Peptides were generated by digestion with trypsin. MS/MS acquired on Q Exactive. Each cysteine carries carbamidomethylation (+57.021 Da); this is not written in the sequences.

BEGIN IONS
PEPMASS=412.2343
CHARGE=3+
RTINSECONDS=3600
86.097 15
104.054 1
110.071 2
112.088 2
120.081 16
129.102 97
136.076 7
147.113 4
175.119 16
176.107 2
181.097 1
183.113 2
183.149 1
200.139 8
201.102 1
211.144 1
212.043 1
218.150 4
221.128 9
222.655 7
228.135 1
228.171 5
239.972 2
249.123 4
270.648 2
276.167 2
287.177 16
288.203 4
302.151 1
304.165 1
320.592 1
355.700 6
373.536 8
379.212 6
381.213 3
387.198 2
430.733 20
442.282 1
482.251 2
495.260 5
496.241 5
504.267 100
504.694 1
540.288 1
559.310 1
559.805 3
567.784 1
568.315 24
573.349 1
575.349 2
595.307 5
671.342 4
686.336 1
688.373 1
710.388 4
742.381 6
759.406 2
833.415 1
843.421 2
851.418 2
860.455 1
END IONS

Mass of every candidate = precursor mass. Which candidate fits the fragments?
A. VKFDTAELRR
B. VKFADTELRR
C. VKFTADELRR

VKFTADELRR, choice C. The matched b and y ions number 9 for A, 9 for B and 11 for C.

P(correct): 99%
Fragment annotation:
  86.097 L/I immonium
  112.088 R-NH3 immonium
  120.081 F immonium
  175.119 y1
  211.144 b2-NH3
  221.128 int(FT-CO)
  222.655 y3++
  228.171 b2
  249.123 int(FT)
  287.177 y4++
  379.212 y9+++
  387.198 b7-H2O++
  430.733 y7++
  495.260 y8-H2O++
  504.267 y8++
  559.310 y9-H2O++
  559.805 y9-NH3++
  568.315 y9++
  573.349 y4
  671.342 y5-NH3
  688.373 y5
  742.381 y6-NH3
  759.406 y6
  860.455 y7